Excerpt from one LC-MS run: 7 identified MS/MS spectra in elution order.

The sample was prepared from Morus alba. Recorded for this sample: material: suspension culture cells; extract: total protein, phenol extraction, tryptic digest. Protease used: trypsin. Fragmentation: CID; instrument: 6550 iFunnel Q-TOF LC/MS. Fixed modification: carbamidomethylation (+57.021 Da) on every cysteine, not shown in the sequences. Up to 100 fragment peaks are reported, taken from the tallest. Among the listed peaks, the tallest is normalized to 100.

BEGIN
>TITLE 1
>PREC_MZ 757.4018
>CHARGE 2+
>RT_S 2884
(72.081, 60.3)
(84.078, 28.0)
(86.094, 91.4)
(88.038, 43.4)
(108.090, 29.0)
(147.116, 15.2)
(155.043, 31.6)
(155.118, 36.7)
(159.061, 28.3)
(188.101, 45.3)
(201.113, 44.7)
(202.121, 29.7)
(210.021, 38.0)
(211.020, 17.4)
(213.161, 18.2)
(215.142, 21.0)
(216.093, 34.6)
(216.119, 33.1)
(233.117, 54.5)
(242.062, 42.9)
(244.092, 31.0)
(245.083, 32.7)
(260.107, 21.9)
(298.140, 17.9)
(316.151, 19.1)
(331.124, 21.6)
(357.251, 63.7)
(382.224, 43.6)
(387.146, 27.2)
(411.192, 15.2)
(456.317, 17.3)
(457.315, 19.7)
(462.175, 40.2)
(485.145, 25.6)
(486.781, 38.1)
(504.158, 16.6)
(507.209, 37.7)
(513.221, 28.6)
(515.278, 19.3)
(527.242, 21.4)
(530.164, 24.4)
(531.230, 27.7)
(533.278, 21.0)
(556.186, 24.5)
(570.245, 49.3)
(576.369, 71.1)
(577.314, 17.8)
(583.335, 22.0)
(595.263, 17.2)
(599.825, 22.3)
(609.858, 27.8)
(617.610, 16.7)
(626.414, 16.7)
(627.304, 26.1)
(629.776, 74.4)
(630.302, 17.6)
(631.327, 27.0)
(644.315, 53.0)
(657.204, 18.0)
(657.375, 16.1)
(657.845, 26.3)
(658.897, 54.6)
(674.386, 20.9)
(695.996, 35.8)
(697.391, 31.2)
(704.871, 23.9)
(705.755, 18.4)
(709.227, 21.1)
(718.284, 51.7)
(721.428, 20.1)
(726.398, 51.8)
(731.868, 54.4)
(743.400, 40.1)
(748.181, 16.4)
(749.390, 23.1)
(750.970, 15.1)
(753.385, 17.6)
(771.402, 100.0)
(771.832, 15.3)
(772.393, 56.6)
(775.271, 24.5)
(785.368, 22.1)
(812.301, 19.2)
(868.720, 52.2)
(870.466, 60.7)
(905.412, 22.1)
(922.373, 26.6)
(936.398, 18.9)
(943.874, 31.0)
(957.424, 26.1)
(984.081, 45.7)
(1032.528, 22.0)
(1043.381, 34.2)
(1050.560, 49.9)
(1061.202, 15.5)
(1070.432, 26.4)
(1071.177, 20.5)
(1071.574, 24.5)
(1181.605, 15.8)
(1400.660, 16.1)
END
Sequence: LSDQSLVGNNEPLK
Posterior probability: 90%
Competing matches: none in contention
What each peak is:
imm V	72.081
imm L/I	86.094
imm D	88.038
b3-H2O	298.140
b3	316.151
y3	357.251
b5-H2O	513.221
y11^2	599.825
b6-NH3	627.304
b6	644.315
b7	743.400
y7-H2O	753.385
y7	771.402
y8	870.466
y11-NH3	1181.605

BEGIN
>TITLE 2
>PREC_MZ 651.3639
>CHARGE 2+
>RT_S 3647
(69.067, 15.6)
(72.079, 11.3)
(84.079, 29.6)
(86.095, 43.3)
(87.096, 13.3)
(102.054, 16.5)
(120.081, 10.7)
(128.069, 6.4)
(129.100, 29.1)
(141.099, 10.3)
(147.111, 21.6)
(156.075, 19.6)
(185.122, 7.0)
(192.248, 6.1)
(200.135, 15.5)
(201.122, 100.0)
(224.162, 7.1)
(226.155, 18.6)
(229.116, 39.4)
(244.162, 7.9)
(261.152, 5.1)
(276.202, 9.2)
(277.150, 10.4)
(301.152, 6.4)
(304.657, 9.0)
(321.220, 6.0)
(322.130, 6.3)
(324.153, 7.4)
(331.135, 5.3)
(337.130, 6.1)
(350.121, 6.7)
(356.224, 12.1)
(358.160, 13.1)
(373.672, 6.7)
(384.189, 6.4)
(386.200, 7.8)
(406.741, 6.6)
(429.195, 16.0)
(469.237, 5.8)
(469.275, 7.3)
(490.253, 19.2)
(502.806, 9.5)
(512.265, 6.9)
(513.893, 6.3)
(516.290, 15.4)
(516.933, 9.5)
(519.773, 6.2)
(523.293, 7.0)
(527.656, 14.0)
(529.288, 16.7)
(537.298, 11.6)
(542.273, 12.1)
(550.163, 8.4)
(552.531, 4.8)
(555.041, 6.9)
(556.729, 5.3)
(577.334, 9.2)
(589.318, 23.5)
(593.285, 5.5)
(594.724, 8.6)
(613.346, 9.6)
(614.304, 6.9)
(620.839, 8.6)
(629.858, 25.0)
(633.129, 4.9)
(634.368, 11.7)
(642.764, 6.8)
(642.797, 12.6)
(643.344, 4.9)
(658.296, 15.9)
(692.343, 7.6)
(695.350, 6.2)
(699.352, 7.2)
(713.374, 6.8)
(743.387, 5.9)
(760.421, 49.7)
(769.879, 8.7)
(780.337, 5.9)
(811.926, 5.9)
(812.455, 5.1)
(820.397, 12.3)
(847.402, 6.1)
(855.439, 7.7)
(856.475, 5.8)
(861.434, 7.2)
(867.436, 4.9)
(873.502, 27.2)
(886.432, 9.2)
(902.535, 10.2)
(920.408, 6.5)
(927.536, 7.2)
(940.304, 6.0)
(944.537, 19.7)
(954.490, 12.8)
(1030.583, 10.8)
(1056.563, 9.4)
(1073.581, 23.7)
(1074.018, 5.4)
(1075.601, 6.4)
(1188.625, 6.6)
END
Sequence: IDEALSSPVSRK
Posterior probability: 90%
Competing matches: none in contention
What each peak is:
imm V	72.079
imm K-NH3	84.079
imm L/I	86.095
imm E	102.054
y1-H2O	129.100
y1	147.111
a2	201.122
b2	229.116
b3	358.160
b4	429.195
y10^2	537.298
b5	542.273
y7-NH3	743.387
y7	760.421
y8-NH3	856.475
y8	873.502
y9-NH3	927.536
y9	944.537
y10-NH3	1056.563
y10	1073.581
y11	1188.625

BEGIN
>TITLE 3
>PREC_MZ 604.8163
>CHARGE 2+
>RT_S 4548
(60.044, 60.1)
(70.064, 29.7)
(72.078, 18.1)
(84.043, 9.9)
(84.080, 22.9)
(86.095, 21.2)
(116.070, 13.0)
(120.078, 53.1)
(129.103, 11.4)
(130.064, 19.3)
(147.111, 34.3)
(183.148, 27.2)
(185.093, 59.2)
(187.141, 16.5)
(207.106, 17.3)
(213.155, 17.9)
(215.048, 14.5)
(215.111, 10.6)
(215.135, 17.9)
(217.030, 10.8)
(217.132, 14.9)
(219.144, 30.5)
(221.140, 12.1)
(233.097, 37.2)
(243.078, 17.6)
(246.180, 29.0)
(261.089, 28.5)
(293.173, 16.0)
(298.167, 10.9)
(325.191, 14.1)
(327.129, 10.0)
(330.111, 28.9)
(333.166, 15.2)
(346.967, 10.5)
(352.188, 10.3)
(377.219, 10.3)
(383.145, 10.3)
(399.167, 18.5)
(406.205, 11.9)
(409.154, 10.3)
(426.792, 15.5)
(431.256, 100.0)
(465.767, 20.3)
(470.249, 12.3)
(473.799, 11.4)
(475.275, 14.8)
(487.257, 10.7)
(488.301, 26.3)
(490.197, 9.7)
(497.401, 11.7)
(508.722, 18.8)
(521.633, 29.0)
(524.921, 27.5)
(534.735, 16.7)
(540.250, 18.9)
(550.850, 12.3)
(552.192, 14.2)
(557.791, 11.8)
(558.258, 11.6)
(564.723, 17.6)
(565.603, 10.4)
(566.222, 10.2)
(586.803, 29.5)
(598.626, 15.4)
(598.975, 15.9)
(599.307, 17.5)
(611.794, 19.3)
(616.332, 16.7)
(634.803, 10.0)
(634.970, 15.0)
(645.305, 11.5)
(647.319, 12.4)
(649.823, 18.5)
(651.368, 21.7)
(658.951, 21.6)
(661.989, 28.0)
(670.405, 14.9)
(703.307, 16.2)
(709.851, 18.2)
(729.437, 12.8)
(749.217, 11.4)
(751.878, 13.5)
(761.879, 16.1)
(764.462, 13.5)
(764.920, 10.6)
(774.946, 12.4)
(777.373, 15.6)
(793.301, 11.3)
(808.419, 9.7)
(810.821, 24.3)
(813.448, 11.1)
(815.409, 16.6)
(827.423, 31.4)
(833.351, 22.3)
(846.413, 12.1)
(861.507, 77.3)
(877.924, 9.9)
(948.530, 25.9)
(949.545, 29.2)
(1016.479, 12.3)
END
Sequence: EMSPLYELVK
Posterior probability: 99%
Competing matches: none in contention
What each peak is:
imm S	60.044
imm P	70.064
imm E-H2O	84.043
imm K-NH3	84.080
imm L/I	86.095
y1-H2O	129.103
y1	147.111
a2	233.097
b2-H2O	243.078
y2	246.180
b2	261.089
b3-H2O	330.111
y7^2	431.256
y8-H2O^2	465.767
y4	488.301
b5-H2O	540.250
b5	558.258
internal PLYEL	616.332
y5	651.368
b6-H2O	703.307
y6	764.462
y7	861.507
y8	948.530

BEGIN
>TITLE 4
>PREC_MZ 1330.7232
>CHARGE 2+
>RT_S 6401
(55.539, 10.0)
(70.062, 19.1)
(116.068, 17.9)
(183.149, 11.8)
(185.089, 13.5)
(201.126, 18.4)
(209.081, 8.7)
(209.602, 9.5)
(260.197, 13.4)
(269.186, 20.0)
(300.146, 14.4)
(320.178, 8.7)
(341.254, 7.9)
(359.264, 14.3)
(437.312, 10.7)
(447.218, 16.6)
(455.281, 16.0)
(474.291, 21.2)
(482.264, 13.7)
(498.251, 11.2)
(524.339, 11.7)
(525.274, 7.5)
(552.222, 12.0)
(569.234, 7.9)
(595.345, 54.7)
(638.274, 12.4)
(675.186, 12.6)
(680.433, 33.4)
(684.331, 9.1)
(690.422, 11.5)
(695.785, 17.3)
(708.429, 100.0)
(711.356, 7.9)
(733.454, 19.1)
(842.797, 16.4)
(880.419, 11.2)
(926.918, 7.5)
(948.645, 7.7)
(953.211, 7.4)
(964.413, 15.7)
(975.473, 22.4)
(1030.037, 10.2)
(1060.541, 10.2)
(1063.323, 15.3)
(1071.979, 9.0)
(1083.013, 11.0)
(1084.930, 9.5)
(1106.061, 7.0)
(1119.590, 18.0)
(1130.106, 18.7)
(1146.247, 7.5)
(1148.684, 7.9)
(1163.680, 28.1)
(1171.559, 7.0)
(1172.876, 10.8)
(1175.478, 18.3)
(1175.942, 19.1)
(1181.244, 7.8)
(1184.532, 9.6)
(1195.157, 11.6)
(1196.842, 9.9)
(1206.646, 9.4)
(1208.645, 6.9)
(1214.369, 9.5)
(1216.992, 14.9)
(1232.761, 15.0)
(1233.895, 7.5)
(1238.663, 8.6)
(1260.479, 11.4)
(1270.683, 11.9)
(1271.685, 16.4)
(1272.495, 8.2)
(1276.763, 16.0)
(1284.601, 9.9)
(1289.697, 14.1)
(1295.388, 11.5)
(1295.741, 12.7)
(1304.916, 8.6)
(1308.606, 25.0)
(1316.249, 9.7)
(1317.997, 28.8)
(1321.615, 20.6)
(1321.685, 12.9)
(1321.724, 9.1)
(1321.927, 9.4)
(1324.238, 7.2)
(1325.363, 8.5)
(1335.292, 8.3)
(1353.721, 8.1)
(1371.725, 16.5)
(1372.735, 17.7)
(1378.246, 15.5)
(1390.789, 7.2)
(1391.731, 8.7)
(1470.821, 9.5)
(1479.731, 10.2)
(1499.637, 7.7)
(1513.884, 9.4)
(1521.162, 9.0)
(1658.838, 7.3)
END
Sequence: SPSPLLLPAQDAVTPLSEADAIDLVK
Posterior probability: 90%
Competing matches: none in contention
What each peak is:
imm P	70.062
b2	185.089
y3-H2O	341.254
y3	359.264
internal PLLL	437.312
y4	474.291
b5	482.264
internal PLSEA	498.251
b6	595.345
a7	680.433
b7-H2O	690.422
b7	708.429
y10	1060.541
b11	1119.590
y23^2	1195.157
y24^2	1238.663
y12	1270.683
b13-H2O	1271.685
b13	1289.697
precursor-H2O^2	1321.724
y13-H2O	1353.721
y13	1371.725
b14-H2O	1372.735
y14	1470.821

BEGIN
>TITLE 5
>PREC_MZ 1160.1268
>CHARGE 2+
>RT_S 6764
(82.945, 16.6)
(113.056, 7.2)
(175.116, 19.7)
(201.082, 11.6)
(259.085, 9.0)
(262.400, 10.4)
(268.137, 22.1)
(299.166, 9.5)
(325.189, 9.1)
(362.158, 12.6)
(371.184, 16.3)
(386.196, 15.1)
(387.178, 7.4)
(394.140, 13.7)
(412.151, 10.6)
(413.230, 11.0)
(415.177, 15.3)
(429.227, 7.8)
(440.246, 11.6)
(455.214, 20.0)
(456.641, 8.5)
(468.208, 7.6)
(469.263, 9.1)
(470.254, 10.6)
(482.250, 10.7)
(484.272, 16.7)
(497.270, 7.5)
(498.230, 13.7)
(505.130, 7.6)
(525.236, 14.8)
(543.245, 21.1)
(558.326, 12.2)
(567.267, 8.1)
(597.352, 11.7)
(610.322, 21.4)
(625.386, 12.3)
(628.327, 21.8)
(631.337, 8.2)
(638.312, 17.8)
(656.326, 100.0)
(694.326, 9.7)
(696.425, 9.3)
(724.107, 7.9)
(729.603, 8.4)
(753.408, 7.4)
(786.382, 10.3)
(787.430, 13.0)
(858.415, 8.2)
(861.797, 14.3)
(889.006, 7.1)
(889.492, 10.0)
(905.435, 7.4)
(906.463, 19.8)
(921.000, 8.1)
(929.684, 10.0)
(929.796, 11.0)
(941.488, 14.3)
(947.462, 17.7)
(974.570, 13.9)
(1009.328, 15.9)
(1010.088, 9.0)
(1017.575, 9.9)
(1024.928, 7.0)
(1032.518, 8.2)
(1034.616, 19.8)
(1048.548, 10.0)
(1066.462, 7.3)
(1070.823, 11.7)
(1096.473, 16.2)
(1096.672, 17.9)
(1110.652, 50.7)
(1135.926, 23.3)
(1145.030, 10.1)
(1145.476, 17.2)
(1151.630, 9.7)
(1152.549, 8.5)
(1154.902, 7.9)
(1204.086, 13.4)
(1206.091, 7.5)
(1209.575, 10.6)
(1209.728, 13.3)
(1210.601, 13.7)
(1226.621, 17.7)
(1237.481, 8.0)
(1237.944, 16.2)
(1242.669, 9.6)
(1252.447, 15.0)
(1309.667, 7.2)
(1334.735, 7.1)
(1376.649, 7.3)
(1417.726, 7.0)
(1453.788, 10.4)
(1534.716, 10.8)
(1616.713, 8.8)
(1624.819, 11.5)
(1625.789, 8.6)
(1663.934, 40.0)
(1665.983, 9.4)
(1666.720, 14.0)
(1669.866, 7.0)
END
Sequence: GDLGAELPIEDVPLLQEEIIR
Posterior probability: 90%
Competing matches: none in contention
What each peak is:
y1	175.116
internal PIED	455.214
b6-H2O	525.236
b6	543.245
a7	628.327
b7-H2O	638.312
b7	656.326
y6	787.430
y15^2	889.006
y18^2	1017.575
y9	1110.652
precursor-NH3^2	1151.630
y10	1209.728
y12	1453.788
y14	1663.934

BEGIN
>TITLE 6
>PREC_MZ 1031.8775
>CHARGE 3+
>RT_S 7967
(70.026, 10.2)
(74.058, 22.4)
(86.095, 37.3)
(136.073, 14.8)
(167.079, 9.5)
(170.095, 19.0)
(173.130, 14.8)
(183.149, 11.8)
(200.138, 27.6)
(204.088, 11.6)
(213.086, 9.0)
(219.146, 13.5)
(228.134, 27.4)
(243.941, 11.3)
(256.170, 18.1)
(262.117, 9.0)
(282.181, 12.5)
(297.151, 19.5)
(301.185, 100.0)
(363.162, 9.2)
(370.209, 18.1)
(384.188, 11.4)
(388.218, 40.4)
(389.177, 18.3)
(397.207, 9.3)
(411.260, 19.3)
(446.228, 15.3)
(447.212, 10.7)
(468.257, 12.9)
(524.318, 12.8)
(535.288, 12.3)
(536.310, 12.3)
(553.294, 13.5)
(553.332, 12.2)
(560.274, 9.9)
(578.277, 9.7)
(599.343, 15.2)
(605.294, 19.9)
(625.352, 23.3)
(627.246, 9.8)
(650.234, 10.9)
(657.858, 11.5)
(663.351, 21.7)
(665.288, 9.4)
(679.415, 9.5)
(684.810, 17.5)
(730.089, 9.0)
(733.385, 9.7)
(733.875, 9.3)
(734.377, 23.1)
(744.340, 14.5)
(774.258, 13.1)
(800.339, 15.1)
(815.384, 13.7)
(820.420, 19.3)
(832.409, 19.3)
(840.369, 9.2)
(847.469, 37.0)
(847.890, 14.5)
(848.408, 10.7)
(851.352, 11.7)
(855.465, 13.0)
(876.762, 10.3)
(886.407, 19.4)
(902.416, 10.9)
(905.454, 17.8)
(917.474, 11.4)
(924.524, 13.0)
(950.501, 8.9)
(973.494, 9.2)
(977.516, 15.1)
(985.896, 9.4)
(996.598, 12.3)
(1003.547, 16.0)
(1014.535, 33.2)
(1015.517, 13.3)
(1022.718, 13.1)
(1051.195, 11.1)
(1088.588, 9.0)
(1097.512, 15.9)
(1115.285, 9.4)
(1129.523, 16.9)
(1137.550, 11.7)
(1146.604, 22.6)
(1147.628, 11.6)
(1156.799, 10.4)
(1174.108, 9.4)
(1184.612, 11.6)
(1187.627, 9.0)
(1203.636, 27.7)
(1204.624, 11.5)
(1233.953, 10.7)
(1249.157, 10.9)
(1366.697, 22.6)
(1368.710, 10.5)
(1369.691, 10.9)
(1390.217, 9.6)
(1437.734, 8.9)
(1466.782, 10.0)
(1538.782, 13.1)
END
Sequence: NLSFVEAASLPLALETAYGGLELAQFSPGK
Posterior probability: 90%
Competing matches: none in contention
What each peak is:
imm L/I	86.095
imm Y	136.073
a2	200.138
b2	228.134
internal PLA	282.181
b3-H2O	297.151
y3	301.185
y4-H2O	370.209
y4	388.218
internal SLPL	411.260
y5	535.288
internal PLALET	625.352
y6	663.351
y7	734.377
b8-NH3	815.384
b8	832.409
y8	847.469
b9-NH3	902.416
y18-H2O^2	917.474
b10-H2O	1014.535
b10-NH3	1015.517
y11	1146.604
y12	1203.636
y13	1366.697
y27^2	1390.217
y14	1437.734
y15	1538.782

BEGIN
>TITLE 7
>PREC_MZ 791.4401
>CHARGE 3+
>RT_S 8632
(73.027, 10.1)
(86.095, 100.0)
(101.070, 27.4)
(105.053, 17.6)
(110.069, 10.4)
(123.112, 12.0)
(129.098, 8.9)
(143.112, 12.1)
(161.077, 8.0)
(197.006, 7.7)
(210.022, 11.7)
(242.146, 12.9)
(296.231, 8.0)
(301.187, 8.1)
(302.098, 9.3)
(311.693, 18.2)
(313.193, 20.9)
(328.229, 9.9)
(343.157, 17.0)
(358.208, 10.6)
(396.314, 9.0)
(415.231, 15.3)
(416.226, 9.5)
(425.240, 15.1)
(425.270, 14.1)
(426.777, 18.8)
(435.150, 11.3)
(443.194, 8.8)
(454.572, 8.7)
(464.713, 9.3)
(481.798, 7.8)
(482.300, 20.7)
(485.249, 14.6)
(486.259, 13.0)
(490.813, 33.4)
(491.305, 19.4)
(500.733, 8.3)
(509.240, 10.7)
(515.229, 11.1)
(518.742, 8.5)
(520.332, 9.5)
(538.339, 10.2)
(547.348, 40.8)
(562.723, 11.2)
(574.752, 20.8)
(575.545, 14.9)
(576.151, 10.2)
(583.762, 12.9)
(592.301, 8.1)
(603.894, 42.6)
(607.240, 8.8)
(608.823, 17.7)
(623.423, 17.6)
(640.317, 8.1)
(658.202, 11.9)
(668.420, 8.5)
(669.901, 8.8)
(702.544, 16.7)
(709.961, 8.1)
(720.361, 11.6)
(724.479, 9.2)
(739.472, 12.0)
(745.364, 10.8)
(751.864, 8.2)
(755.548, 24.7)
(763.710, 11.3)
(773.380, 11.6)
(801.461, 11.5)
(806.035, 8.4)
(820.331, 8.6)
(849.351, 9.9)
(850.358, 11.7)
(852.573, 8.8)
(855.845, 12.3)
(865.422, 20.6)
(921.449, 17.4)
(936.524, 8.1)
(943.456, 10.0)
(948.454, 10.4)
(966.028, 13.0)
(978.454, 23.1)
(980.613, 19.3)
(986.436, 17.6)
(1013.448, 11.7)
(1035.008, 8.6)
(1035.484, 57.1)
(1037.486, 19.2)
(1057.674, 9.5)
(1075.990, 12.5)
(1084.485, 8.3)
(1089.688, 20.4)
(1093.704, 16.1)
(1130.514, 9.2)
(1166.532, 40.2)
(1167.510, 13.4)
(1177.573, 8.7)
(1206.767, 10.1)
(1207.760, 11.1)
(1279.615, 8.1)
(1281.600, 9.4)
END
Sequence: QAILLTVLQLLMGGGGSFSAGGPGK
Posterior probability: 95%
Competing matches: none in contention
What each peak is:
imm L/I	86.095
a1	101.070
y3	301.187
b3	313.193
y4	358.208
y5	415.231
y6	486.259
y13-H2O^2	509.240
y14-H2O^2	574.752
y14^2	583.762
y15^2	640.317
y8	720.361
b7	739.472
y17-H2O^2	751.864
y11	921.449
y12	978.454
b9	980.613
y13	1035.484
b10	1093.704
y14	1166.532
b11	1206.767
b11+i	1207.760
y15	1279.615